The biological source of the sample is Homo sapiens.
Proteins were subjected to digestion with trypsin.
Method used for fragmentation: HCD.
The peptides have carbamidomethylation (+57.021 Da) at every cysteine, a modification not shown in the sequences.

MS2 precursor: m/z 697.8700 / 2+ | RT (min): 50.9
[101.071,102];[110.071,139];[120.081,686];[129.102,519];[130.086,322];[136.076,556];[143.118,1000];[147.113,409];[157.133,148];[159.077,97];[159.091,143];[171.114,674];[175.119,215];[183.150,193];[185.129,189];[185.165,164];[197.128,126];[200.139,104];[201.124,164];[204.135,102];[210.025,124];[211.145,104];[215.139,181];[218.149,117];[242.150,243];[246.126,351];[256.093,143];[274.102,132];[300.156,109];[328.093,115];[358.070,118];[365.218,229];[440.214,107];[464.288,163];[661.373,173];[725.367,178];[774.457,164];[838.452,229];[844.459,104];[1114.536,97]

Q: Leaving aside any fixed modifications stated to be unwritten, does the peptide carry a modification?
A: Yes: oxidation on M9.

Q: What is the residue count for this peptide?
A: Number of residues: 13.

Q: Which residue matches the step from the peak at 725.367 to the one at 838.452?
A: Measured gap 113.085 versus residue mass 113.084: a match to leucine or isoleucine (L/I).

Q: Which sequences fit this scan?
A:
#1 AVASDILNM(ox)VFAK, probability 99%

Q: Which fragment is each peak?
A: 120.081 = imm. F; 129.102 = y1-H2O; 130.086 = y1-NH3; 143.118 = a2; 147.113 = y1; 159.077 = int. AS; 171.114 = b2; 200.139 = y2-H2O; 201.124 = y2-NH3; 218.149 = y2; 242.150 = b3; 256.093 = int. ASD-H2O; 274.102 = int. ASD; 365.218 = y3; 464.288 = y4; 661.373 = y6-CH4SO; 725.367 = y6; 774.457 = y7-CH4SO; 838.452 = y7